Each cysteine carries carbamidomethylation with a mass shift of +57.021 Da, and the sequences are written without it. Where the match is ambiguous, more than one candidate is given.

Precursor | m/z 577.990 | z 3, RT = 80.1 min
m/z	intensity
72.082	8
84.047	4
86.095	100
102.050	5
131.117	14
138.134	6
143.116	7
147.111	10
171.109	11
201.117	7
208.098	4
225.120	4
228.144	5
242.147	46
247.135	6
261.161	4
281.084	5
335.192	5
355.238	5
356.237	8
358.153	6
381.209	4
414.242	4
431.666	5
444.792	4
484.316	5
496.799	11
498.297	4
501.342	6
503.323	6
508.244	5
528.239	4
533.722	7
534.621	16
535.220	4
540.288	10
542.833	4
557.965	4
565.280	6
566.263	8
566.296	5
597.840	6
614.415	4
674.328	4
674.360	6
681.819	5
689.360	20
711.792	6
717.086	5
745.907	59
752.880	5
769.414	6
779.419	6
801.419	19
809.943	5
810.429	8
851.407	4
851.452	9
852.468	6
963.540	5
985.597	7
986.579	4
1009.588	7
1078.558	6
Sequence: IQLADLDLAEFDIKK (prob. 99%)
Modified residues: none; Molecular formula: C79H130N18O25; Intensity explained: 52%; Backbone bonds with an ion: 8 of 14; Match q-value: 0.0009; Termini: one end was not made by the enzyme; Order taken from the database: A4-L6, L8-A9, E10-F11, D12-K14
Matched peaks:
- 86.095: imm. L/I
- 147.111: y1
- 225.120: b2-NH3
- 242.147: b2
- 355.238: b3
- 381.209: y6-H2O 2+
- 503.323: y4
- 540.288: y14 3+
- 689.360: y12 2+
- 745.907: y13 2+
- 769.414: b7
- 779.419: y6
- 801.419: y14-NH3 2+
- 809.943: y14 2+
- 963.540: y8
- 1078.558: y9

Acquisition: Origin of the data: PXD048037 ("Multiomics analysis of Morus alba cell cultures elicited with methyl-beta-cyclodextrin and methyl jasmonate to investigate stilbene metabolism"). Taxon: Morus alba. Sample conditions: material: suspension culture cells; extract: total protein, phenol extraction, tryptic digest. The proteins were cleaved with trypsin. Instrument: 6550 iFunnel Q-TOF LC/MS, CID.